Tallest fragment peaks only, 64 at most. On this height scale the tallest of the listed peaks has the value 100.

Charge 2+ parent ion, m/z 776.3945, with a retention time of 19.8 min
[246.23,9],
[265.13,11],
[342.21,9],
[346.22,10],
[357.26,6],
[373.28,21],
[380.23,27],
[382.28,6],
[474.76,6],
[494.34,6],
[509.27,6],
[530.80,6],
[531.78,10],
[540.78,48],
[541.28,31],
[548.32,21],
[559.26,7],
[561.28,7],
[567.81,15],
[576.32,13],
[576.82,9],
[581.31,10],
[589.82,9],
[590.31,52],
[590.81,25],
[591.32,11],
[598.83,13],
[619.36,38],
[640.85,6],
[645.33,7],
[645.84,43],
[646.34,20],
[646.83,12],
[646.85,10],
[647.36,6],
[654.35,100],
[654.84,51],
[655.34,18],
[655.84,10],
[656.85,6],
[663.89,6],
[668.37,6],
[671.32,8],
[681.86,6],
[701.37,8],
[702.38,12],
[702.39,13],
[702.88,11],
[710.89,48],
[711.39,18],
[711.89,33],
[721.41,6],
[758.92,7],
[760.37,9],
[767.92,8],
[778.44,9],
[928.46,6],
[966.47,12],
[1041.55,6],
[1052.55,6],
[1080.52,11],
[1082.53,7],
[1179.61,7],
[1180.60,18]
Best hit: EHLPAATMDNVQIL (0.99)
Modified residues: none
Chemical formula: C67H110N18O22S
Theoretical neutral mass: 1550.7763 Da
Mass error: -1.2 ppm
Bonds covered: 9 of 13
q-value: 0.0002
From protein: NADH-cytochrome b5 reductase 1 (CBR1, P38626)
Residues: 235-248
Observed mass: 1550.774 Da
Specificity: one end was not made by the enzyme
Stretches of unproven order: E1-L3, P4-A5, T7-M8
Annotation:
373.28: y3 +QIL
701.37: y6 +DNV
380.23: b3 +EHL
548.32: b5 +PA
619.36: b6 +A
966.47: b9 +TMD
1080.52: b10 +N
540.78: b10²⁺
1179.61: b11 +V
590.31: b11²⁺
654.35: b12²⁺ +Q
710.89: b13²⁺ +I
702.39: b7-H2O
1052.55: a10

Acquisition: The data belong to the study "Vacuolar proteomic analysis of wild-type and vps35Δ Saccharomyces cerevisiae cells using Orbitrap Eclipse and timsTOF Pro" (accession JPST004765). Material from Saccharomyces cerevisiae was analysed. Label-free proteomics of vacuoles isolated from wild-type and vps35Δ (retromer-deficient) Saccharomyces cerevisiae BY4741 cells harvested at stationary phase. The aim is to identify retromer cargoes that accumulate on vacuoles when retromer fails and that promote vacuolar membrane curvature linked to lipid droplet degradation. Sample conditions: strain: BY4741; material: isolated vacuoles; genotype: wild type; time: stationary phase. The proteins had been digested by trypsin. Low-resolution MS/MS; allow 0.5 m/z on fragment masses.